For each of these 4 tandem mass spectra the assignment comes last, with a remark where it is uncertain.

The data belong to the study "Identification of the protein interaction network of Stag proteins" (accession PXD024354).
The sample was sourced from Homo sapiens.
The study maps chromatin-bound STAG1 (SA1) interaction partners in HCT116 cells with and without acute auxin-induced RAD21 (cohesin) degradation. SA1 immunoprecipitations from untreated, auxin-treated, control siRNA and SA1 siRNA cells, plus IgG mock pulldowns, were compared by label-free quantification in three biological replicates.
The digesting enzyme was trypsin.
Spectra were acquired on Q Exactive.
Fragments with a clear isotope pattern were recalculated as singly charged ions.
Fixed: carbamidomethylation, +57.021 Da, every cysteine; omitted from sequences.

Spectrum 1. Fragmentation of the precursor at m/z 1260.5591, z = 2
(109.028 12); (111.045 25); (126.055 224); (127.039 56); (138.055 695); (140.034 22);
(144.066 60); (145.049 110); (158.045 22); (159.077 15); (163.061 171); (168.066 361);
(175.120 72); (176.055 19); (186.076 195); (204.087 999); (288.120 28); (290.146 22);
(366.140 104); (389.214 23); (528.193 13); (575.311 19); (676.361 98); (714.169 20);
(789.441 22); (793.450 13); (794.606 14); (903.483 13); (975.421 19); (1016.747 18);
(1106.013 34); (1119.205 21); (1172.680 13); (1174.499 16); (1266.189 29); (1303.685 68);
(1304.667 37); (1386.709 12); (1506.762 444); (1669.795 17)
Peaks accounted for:
ion	m/z
y1 +R	175.120
y2 +D	290.146
y3 +V	389.214
y5 +SV	575.311
y6 +T	676.361
y7 +I	789.441
y8 +N	903.483
b2 +TG	159.077
b3 +E	288.120
ox HexNAc fragment	138.055
ox HexNAc fragment	144.066
ox HexNAc-2H2O	168.066
ox HexNAc-H2O	186.076
ox HexNAc	204.087
ox HexHexNAc	366.140
ox Hex2HexNAc	528.193
Y0	1303.685
Y1	1506.762
Top hit: TGEIN[Glycan:HexNAc2Hex5]ITSVVDR 90%
Precursor mass error: +1.1 ppm
Explained intensity: 78%
Order not shown by the fragments: T1-G2, S8-V9

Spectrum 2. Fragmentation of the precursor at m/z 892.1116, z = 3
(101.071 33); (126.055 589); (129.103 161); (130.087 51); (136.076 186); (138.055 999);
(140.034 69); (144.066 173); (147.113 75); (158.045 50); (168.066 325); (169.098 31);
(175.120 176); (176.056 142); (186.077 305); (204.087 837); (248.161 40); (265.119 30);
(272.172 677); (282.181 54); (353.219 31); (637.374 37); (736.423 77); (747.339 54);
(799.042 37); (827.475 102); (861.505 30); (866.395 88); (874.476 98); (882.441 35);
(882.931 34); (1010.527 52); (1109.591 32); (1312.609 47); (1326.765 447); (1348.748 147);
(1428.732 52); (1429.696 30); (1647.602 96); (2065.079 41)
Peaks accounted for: nothing assigned
Top hit: unassigned

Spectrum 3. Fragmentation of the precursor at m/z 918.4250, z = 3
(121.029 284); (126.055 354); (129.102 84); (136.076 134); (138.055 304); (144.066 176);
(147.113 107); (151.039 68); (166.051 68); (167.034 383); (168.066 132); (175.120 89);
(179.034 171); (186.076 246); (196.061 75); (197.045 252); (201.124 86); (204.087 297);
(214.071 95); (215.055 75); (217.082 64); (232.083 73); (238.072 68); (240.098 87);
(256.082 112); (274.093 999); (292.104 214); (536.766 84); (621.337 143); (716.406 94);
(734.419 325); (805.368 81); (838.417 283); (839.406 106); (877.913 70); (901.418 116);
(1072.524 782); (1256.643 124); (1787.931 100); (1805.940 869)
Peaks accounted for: nothing assigned
Top hit: no confident match

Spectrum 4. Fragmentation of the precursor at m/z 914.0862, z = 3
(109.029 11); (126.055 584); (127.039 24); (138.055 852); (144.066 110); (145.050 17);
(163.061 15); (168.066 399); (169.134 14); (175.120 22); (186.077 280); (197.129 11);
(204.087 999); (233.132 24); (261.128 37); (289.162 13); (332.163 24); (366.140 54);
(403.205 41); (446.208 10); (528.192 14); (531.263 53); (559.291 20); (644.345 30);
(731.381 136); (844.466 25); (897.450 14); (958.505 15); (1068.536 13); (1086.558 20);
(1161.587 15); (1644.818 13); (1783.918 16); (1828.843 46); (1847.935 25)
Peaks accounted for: nothing assigned
Top hit: not identified